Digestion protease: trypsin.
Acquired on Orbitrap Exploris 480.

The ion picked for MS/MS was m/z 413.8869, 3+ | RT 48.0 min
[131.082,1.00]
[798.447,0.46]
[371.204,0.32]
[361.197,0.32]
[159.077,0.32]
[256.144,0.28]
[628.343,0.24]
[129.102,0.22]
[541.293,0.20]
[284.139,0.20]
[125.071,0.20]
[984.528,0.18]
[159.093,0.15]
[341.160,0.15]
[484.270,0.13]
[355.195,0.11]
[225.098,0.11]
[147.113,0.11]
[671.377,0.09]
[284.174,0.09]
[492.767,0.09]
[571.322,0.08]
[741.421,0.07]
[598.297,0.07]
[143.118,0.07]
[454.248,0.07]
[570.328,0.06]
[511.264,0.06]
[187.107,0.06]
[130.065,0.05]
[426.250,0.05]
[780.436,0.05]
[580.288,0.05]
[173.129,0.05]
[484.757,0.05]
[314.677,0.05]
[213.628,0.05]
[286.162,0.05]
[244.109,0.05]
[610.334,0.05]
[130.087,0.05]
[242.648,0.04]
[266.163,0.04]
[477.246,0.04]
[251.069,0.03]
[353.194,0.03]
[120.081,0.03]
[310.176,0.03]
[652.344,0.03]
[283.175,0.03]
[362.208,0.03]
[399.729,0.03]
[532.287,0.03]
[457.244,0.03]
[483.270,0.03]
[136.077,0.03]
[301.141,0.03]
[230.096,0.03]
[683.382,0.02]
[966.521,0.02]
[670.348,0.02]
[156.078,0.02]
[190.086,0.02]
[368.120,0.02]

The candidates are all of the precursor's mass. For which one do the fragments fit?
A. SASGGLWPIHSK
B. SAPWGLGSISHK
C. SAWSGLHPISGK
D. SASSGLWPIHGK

SAPWGLGSISHK, choice B. Matches (b and y ions) = 5 for A, 15 for B, 3 for C and 3 for D.

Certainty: 0.99
Ion assignments: [(129.102, "y1-H2O"), (130.087, "y1-NH3"), (131.082, "a2"), (147.113, "y1"), (159.077, "b2"), (159.093, "W immonium"), (225.098, "int. SH"), (242.648, "y4^2"), (244.109, "int. WG"), (256.144, "int. PW-CO"), (266.163, "y2-H2O"), (284.139, "int. PW"), (284.174, "y2"), (286.162, "y5^2"), (314.677, "y6^2"), (341.160, "int. PWG"), (353.194, "y3-H2O"), (361.197, "y10^3"), (362.208, "y7-H2O^2"), (371.204, "y3"), (399.729, "y8^2"), (454.248, "int. PWGL"), (492.767, "y9^2"), (511.264, "int. PWGLG"), (532.287, "y10-H2O^2"), (541.293, "y10^2"), (571.322, "y5"), (598.297, "int. PWGLGS"), (610.334, "y6-H2O"), (628.343, "y6"), (741.421, "y7"), (780.436, "y8-H2O"), (798.447, "y8"), (966.521, "y9-H2O"), (984.528, "y9")]